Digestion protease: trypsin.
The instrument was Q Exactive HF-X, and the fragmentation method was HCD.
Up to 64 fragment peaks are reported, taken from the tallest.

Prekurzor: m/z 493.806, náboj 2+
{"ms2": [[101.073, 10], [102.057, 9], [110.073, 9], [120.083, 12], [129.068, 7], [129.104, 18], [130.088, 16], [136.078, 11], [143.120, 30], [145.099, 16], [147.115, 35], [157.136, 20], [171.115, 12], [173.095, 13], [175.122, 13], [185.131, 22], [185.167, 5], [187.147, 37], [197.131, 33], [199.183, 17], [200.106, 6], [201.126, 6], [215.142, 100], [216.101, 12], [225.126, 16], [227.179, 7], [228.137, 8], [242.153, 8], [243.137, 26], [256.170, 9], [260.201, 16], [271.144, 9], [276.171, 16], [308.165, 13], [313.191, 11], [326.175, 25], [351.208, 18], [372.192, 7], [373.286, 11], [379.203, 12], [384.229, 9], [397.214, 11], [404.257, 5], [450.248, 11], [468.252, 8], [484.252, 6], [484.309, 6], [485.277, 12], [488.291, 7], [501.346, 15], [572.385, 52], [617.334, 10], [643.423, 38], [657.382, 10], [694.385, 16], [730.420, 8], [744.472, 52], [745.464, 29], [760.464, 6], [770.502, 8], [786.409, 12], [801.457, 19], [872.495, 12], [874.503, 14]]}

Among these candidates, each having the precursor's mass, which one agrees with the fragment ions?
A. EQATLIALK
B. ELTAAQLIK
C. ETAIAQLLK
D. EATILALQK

The answer is B, ELTAAQLIK. For the b and y ions, the match counts are 2 for A, 8 for B, 5 for C and 2 for D.

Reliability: 0.99
Fragment ions: 215.14 = a2, 572.39 = y5, 744.47 = y7, 643.42 = y6, 147.12 = y1, 243.14 = b2, 326.18 = b3-H2O, 129.10 = y1-H2O, 199.18 = int LI-CO, 260.20 = y2, 130.09 = y1-NH3, 225.13 = b2-H2O, 145.10 = int TA-CO, 501.35 = y4, 173.10 = int TA, 397.21 = b4-H2O, 313.19 = int AQL, 373.29 = y3, 101.07 = Imm-Q, 102.06 = a1, 384.23 = int AAQL, 271.14 = int AAQ, 468.25 = b5-H2O, 242.15 = int QL, 372.19 = int TAAQ, 227.18 = int LI, 200.11 = int AQ
Likely interfering peptide: IAALELAER [z=2] - 175.12 = y1, 185.13 = b2, 256.17 = b3, 488.29 = y4, 617.33 = y5, 730.42 = y6, 801.46 = y7, 872.50 = y8